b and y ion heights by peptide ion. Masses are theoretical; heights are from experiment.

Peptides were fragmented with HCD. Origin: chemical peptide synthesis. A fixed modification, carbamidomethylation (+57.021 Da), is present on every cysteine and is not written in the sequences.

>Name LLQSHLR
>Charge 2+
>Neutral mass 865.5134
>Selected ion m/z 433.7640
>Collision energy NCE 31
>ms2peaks
{175.119, 15} y1+; {227.175, 12} b2+; {288.203, 8} y2+; {320.680, 6} y5++; {355.234, 2} b3+; {377.222, 17} y6++; {425.262, 12} y3+; {512.294, 53} y4+; {579.325, 1} b5+; {640.353, 100} y5+;
{753.437, 23} y6+
END

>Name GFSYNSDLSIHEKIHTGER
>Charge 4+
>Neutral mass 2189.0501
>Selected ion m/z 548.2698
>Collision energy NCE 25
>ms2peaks
{175.119, 6} y1+; {205.097, 28} b2+; {292.129, 10} b3+; {462.231, 5} y4+; {473.928, 8} y12+++; {485.259, 4} y8++; {512.271, 6} y13+++; {541.281, 26} y14+++; {553.789, 12} y9++; {579.296, 58} y15+++;
{599.290, 5} y5+; {610.331, 7} y10++; {633.650, 28} y16+++; {653.847, 14} y11++; {662.661, 100} y17+++; {710.389, 15} y12++; {712.374, 5} y6+; {767.902, 16} y13++; {811.418, 29} y14++; {868.440, 50} y15++
END

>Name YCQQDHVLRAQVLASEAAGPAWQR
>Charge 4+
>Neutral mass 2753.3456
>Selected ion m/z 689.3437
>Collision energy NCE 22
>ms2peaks
{175.119, 4} y1+; {303.178, 4} y2+; {329.177, 59} y5++; {357.688, 42} y6++; {393.206, 13} y7++; {428.725, 3} y8++; {489.257, 11} y3+; {493.246, 2} y9++; {536.762, 2} y10++; {537.940, 4} b13+++;
{560.294, 9} y4+; {561.619, 10} b14+++; {572.281, 1} y11++; {590.630, 9} b15+++; {633.644, 23} b16+++; {657.347, 100} y5+; {681.002, 11} b18+++; {700.009, 11} b19+++; {700.330, 13} b11++; {714.368, 72} y6+;
{732.360, 4} b20+++; {749.865, 7} b12++; {785.405, 31} y7+; {806.407, 14} b13++; {841.925, 26} b14++; {856.442, 9} y8+; {885.441, 11} b15++; {949.963, 42} b16++; {985.481, 44} b17++; {985.485, 44} y9+;
{1021.000, 17} b18++; {1049.510, 23} b19++
END

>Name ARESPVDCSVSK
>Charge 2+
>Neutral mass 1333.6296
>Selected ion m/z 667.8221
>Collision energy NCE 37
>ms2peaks
{147.113, 28} y1+; {228.146, 6} b2+; {234.145, 81} y2+; {320.674, 7} b6++; {333.213, 12} y3+; {357.188, 5} b3+; {378.188, 23} b7++; {420.245, 8} y4+; {444.220, 15} b4+; {446.216, 2} y8++;
{458.203, 4} b8++; {501.719, 3} b9++; {541.273, 1} b5+; {580.276, 17} y5+; {594.769, 1} b11++; {640.341, 34} b6+; {695.303, 6} y6+; {755.368, 100} b7+; {794.371, 1} y7+; {891.424, 7} y8+;
{915.399, 14} b8+; {978.456, 3} y9+; {1002.431, 46} b9+; {1101.499, 18} b10+; {1107.499, 2} y10+; {1188.531, 7} b11+
END